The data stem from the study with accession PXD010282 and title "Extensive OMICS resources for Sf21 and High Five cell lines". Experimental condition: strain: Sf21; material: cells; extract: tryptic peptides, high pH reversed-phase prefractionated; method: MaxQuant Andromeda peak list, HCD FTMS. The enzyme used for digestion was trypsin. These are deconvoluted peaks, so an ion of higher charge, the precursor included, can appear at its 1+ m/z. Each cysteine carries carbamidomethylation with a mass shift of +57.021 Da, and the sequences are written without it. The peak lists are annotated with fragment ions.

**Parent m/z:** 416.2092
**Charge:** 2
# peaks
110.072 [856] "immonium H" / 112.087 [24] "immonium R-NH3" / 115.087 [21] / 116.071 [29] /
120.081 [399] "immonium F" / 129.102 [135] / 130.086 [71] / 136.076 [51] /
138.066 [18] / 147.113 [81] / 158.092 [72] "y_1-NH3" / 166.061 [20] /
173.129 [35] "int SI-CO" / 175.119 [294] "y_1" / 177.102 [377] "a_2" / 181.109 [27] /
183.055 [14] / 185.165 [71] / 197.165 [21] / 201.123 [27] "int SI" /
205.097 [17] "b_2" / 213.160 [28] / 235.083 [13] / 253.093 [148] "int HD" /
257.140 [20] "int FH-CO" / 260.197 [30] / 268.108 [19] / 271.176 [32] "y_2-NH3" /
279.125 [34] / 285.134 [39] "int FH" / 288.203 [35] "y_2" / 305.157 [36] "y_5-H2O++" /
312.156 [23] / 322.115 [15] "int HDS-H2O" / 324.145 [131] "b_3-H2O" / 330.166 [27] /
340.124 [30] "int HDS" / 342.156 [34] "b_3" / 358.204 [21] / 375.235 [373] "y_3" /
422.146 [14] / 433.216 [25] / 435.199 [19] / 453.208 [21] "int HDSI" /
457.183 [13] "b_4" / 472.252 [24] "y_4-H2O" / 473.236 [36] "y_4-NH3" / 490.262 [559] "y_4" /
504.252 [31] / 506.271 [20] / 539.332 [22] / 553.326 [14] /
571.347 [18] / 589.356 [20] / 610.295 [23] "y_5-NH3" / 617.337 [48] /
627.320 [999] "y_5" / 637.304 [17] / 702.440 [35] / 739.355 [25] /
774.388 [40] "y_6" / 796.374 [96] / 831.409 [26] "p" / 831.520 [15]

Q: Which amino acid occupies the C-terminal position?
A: Arginine, i.e. R.

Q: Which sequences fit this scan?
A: {"GFHDSIR": 0.99}